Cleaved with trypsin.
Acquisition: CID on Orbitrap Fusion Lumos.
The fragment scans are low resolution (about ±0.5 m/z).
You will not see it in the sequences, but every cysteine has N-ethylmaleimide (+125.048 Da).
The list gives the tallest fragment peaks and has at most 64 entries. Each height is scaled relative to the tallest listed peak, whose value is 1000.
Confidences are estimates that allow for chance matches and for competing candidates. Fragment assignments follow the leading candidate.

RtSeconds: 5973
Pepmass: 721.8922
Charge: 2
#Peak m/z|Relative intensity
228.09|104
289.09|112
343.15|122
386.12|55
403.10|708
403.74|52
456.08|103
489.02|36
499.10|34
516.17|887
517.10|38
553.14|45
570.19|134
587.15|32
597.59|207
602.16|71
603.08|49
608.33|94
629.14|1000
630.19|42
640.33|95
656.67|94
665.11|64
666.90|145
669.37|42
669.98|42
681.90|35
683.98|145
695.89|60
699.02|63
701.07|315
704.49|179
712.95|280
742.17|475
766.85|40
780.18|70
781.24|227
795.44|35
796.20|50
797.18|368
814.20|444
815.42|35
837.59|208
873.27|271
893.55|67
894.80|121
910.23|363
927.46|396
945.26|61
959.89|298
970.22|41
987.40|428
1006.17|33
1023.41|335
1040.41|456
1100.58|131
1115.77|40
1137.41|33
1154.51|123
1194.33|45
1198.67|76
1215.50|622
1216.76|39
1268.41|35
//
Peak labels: 629.14 = y5 | 516.17 = y4 | 403.10 = y3 | 1215.50 = y10 | 742.17 = y6 | 1040.41 = b9 | 814.20 = b7 | 987.40 = y8 | 927.46 = b8 | 1023.41 = b9-NH3 | 701.07 = b6 | 712.95 = precursor-H2O++ | 873.27 = y7 | 570.19 = b5 | 1100.58 = y9 | 1154.51 = b10 | 343.15 = b3 | 289.09 = y2 | 228.09 = b2 | 456.08 = b4 | 608.33 = y10++ | 386.12 = y3-NH3 | 796.20 = b7-H2O | 553.14 = b5-NH3 | 630.19 = y5 isotope | 517.10 = y4 isotope | 1268.41 = b11 | 499.10 = y4-NH3 | 1137.41 = b10-NH3
Proposed sequence: NIDLNMILLNNR - 0.99
Monoisotopic mass: 1441.7711 Da
Precursor mass error: -0.9 ppm
Explained intensity: 69%
Bonds covered: 10 of 11
Order not shown by the fragments: N1-I2